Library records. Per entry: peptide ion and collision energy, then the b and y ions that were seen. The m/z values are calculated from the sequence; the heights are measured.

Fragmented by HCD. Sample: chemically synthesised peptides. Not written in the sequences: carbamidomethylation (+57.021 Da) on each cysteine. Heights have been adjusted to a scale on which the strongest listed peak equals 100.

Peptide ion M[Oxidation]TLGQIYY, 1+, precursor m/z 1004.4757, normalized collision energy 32
  [249.090,100] b2
  [345.145,17] y2
  [362.174,50] b3
  [419.196,18] b4
  [547.254,49] b5
  [660.339,19] b6

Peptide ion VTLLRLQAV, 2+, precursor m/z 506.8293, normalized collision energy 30
  [118.086,16] y1
  [189.123,22] y2
  [201.123,42] b2
  [292.200,1] b5++
  [314.207,1] b3
  [317.182,1] y3
  [406.771,3] y7++
  [412.771,4] b7++
  [430.266,1] y4
  [448.290,2] b8++
  [457.295,2] y8++
  [583.393,10] b5
  [586.367,18] y5
  [696.477,9] b6
  [699.451,45] y6
  [812.535,100] y7
  [824.535,24] b7
  [895.572,14] b8
  [913.583,40] y8

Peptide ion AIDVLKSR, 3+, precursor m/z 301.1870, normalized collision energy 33
  [175.119,52] y1
  [185.128,4] b2
  [252.169,6] y4++
  [262.151,31] y2
  [301.703,5] y5++
  [359.216,7] y6++
  [390.246,62] y3
  [503.330,100] y4
  [602.398,22] y5
  [717.425,35] y6

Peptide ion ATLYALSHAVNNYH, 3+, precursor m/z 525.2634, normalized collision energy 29
  [156.077,83] y1
  [173.092,31] b2
  [286.176,3] b3
  [319.140,10] y2
  [427.699,17] y7++
  [433.183,4] y3
  [449.239,2] b4
  [471.215,22] y8++
  [527.757,24] y9++
  [547.226,12] y4
  [563.275,72] y10++
  [644.807,100] y11++
  [646.294,16] y5
  [701.349,52] y12++
  [717.331,19] y6
  [751.873,5] y13++
  [854.390,12] y7
  [941.422,14] y8
  [1054.506,4] y9
  [1125.544,3] y10

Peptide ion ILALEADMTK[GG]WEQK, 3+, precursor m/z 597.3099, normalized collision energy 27
  [147.113,7] y1
  [227.175,34] b2
  [275.171,6] y2
  [298.213,10] b3
  [404.214,7] y3
  [416.719,1] y5++
  [467.243,3] y6++
  [532.763,4] y7++
  [590.293,20] y4
  [625.795,11] y9++
  [690.317,22] y10++
  [726.403,3] b7
  [746.859,26] y11++
  [782.377,100] y12++
  [832.431,14] y5
  [838.919,36] y13++
  [933.479,16] y6
  [1064.519,12] y7
  [1179.546,15] y8
  [1250.583,16] y9
  [1379.626,6] y10

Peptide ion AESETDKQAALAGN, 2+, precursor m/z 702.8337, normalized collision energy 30
  [133.061,100] y1
  [190.082,94] y2
  [201.087,37] b2
  [261.119,84] y3
  [288.119,11] b3
  [374.203,26] y4
  [417.162,9] b4
  [445.241,11] y5
  [480.717,24] b9++
  [516.236,44] b10++
  [518.209,5] b5
  [559.278,5] y11++
  [572.778,18] b11++
  [608.296,4] b12++
  [633.236,4] b6
  [761.331,11] b7
  [772.431,5] y8
  [887.458,11] y9
  [889.390,14] b8
  [960.427,30] b9
  [988.506,14] y10
  [1031.464,92] b10
  [1117.548,7] y11
  [1144.548,48] b11
  [1204.580,11] y12
  [1215.585,22] b12
  [1272.607,8] b13

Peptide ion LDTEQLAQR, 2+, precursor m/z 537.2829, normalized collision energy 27
  [175.119,23] y1
  [229.118,74] b2
  [303.178,28] y2
  [308.182,5] y5++
  [330.166,20] b3
  [372.704,3] y6++
  [374.215,82] y3
  [423.227,34] y7++
  [459.209,10] b4
  [480.741,3] y8++
  [487.299,70] y4
  [587.267,12] b5
  [615.357,100] y5
  [700.351,6] b6
  [744.400,42] y6
  [771.388,3] b7
  [845.448,85] y7
  [899.447,1] b8
  [960.474,44] y8

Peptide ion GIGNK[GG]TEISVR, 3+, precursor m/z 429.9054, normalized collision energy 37
  [171.113,19] b2
  [175.119,58] y1
  [274.187,15] y2
  [361.219,100] y3
  [474.303,91] y4
  [603.346,79] y5
  [704.394,92] y6
  [946.532,8] y7

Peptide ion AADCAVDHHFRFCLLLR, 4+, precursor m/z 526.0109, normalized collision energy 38
  [143.081,28] b2
  [175.119,40] y1
  [258.108,7] b3
  [288.203,7] y2
  [401.287,4] y3
  [418.139,2] b4
  [421.238,5] y9+++
  [466.924,12] y10+++
  [489.289,8] y7++
  [505.266,5] y11+++
  [514.371,3] y4
  [538.289,7] y12+++
  [561.968,9] y13+++
  [562.823,33] y8++
  [615.312,6] y14+++
  [631.353,53] y9++
  [653.654,6] y15+++
  [699.882,100] y10++
  [757.396,46] y11++
  [806.930,39] y12++
  [821.470,11] y6
  [842.449,46] y13++
  [922.464,6] y14++
  [979.977,2] y15++

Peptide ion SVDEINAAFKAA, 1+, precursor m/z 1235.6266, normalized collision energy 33
  [187.108,21] b2
  [289.187,32] y3
  [302.135,42] b3
  [431.177,100] b4
  [436.255,22] y4
  [507.293,9] y5
  [544.261,17] b5
  [578.330,10] y6
  [658.304,9] b6
  [692.373,14] y7
  [729.341,43] b7
  [800.378,11] b8
  [947.447,6] b9
  [1146.579,32] b11

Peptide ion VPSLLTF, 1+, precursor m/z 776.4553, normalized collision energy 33
  [166.086,11] y1
  [197.128,100] b2
  [267.134,48] y2
  [284.160,14] b3
  [397.245,43] b4
  [510.329,30] b5
  [611.376,10] b6

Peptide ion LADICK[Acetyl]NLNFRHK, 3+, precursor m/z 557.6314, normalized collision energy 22
  [185.128,13] b2
  [300.155,6] b3
  [413.239,1] b4
  [549.812,3] y8++
  [629.827,19] y9++
  [686.369,14] y10++
  [743.883,100] y11++
  [762.891,1] b12++
  [779.401,43] y12++

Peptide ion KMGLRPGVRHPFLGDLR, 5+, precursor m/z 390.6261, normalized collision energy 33
  [175.119,42] y1
  [288.203,100] y2
  [378.222,8] b10+++
  [403.230,9] y3
  [409.232,3] y7++
  [410.573,2] b11+++
  [420.250,2] b8++
  [459.596,3] b12+++
  [460.251,33] y4
  [498.300,14] b9++
  [516.298,2] b14+++
  [563.994,2] y15+++
  [566.830,3] b10++
  [573.336,17] y5
  [615.356,1] b11++
  [720.404,4] y6
  [839.492,1] b8

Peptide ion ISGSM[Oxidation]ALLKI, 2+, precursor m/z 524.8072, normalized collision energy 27
  [132.102,9] y1
  [201.123,29] b2
  [260.197,23] y2
  [373.281,6] y3
  [424.749,3] y8++
  [468.265,10] y9++
  [486.365,3] y4
  [557.402,4] y5
  [563.249,8] b6
  [676.333,14] b7
  [704.438,4] y6
  [789.417,11] b8
  [791.470,6] y7
  [848.491,67] y8
  [917.512,12] b9
  [935.523,100] y9